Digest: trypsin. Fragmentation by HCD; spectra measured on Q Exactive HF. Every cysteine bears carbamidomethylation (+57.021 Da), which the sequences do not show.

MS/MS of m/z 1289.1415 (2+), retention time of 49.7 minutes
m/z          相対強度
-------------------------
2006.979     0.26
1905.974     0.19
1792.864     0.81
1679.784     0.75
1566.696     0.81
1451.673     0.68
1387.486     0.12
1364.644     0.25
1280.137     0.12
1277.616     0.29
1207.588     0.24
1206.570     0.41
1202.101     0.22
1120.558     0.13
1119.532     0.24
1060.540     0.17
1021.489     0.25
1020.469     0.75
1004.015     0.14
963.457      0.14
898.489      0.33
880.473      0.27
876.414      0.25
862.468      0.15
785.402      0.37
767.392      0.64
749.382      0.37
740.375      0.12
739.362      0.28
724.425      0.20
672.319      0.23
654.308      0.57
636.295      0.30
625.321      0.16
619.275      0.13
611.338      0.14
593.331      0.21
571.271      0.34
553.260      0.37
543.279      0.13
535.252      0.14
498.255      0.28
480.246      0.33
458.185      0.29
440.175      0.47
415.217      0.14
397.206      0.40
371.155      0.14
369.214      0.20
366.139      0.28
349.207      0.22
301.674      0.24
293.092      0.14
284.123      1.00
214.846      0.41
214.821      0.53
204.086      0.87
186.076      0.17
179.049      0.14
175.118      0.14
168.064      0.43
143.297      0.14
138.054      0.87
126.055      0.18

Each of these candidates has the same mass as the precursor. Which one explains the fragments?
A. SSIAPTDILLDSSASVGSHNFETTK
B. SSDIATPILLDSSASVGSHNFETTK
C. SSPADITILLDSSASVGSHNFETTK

C fits best.

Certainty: 99%
Fragment ions:
ion	m/z
int PAD	284.123
y3	349.207
int SPAD	371.155
int PADI	397.206
b5-H2O	440.175
b5	458.185
int PADIT	498.255
a6	543.279
b6-H2O	553.260
b6	571.271
int PADITI	611.338
y5	625.321
b7-H2O	654.308
b7	672.319
y6	739.362
b8-H2O	767.392
b8	785.402
y7	876.414
b9-H2O	880.473
b9	898.489
y8	963.457
y19++	1004.015
y9	1020.469
y20++	1060.540
y10	1119.532
y23++	1202.101
y11	1206.570
b24-NH3++	1207.588
y12	1277.616
prec-H2O++	1280.137
y13	1364.644
y14	1451.673
y15	1566.696
y16	1679.784
y17	1792.864
y18	1905.974
y19	2006.979